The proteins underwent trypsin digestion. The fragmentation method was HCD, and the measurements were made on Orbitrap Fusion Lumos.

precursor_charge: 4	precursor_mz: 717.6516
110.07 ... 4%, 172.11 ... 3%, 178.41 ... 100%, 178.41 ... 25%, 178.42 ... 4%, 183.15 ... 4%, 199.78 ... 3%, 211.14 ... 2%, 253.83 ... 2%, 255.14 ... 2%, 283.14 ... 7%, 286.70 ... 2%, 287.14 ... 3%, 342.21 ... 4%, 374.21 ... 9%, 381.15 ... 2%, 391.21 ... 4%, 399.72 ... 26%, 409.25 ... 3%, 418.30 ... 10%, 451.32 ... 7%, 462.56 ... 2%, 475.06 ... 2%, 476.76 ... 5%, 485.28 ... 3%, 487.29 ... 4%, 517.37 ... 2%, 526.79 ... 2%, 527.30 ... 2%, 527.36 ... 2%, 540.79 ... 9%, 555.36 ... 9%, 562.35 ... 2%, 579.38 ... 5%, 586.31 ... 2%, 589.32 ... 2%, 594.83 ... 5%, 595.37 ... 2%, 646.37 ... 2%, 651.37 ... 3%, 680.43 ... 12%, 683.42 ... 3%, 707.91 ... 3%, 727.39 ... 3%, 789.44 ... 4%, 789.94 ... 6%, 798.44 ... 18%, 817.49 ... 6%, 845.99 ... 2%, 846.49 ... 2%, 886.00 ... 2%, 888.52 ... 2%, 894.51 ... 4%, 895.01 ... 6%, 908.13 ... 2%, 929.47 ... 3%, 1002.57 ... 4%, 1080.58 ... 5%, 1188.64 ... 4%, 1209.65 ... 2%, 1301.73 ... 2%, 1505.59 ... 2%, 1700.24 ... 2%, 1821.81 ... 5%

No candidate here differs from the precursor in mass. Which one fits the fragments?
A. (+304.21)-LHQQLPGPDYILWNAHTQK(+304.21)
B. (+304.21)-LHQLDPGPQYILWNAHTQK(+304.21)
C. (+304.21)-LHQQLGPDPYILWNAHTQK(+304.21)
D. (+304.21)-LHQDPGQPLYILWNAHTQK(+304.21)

D, peptide (+304.21)-LHQDPGQPLYILWNAHTQK(+304.21). For the b and y ions, the match counts are 18 for A, 18 for B, 18 for C and 26 for D.

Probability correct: 0.99
Assigned peaks: {"H immonium": 110.07, "int. PL-CO": 183.15, "int. PL": 211.14, "int. PGQ": 283.14, "b3++": 342.21, "int. PLY": 374.21, "int. HQD": 381.15, "b4-NH3++": 391.21, "b4++": 399.72, "y4++": 409.25, "b1": 418.30, "y1": 451.32, "b6++": 476.76, "int. PLYI": 487.29, "int. ILWN": 527.30, "a2": 527.36, "b7++": 540.79, "b2": 555.36, "y2-NH3": 562.35, "y2": 579.38, "y7-NH3++": 586.31, "b8++": 589.32, "y7++": 594.83, "y8++": 651.37, "y3": 680.43, "b3": 683.42, "y9++": 707.91, "b10++": 727.39, "y10++": 789.44, "y10++ isotope": 789.94, "b4": 798.44, "y4": 817.49, "y11++": 845.99, "y11++ isotope": 846.49, "y12-NH3++": 886.00, "y5": 888.52, "y12++": 894.51, "y12++ isotope": 895.01, "y6": 1002.57, "b7": 1080.58, "y7": 1188.64, "y8": 1301.73}